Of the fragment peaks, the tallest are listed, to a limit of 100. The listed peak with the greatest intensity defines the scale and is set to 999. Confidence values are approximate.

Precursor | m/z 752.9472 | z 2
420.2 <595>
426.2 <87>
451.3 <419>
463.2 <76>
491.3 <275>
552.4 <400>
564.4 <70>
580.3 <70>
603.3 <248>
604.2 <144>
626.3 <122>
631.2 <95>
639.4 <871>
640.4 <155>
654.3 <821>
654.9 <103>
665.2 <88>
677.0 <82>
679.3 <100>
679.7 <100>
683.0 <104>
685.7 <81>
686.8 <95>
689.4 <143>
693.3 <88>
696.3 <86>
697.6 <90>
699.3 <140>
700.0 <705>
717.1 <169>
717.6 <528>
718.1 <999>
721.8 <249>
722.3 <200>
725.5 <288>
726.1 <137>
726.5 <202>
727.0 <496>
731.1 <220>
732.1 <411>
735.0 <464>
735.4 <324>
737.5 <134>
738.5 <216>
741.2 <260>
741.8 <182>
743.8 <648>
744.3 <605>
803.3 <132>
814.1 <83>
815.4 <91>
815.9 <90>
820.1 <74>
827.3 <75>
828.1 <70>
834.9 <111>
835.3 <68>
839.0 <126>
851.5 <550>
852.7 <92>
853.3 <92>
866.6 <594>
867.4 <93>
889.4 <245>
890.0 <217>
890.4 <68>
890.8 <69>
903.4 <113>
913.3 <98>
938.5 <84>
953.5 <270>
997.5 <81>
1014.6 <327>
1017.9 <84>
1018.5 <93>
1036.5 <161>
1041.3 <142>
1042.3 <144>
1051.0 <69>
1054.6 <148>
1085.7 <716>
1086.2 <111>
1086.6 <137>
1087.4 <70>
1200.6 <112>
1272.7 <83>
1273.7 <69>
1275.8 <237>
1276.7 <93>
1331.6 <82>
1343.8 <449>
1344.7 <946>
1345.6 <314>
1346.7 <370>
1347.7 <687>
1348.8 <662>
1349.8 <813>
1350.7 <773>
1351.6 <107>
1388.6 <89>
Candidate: [+304.2071]-DAYVLSTK[+304.2071]
Probability: 0.98
Lower-ranked matches: n/a
Formula: C56[13C]14H115N11[15N]4O20; Theoretical neutral mass: 1503.8794 Da; Precursor error: +0.3 ppm; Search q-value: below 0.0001; Protein: D-threo-aldose 1-dehydrogenase (KY5_0078, A0A291Q0S1); Protein positions: 70-77; Protein's organism: Streptomyces formicae; Residues the ladder does not order: V4-L5
Ions assigned: 639.4 y3+ | 654.3 b3+ | 1085.7 y7+ | 743.8 prec-H2O++ | 420.2 b1+ | 866.6 b5+ | 851.5 y5+ | 451.3 y1+ | 552.4 y2+ | 1014.6 y6+ | 735.4 b4-H2O+ or y4-NH3+ | 491.3 b2+ | 953.5 b6+ | 1036.5 b7-H2O+ | 640.4 y3+ 13C | 1054.6 b7+ | 626.3 a3+ | 867.4 b5+ 13C | 463.2 a2+

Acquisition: The sample was sourced from Streptomyces formicae. Recorded for this sample: material: whole-cell biomass; medium: SFM agar; time: 5 days growth. The protease used was trypsin. Data were collected with CID fragmentation on Orbitrap Eclipse. Fragment m/z values are accurate only to about 0.5.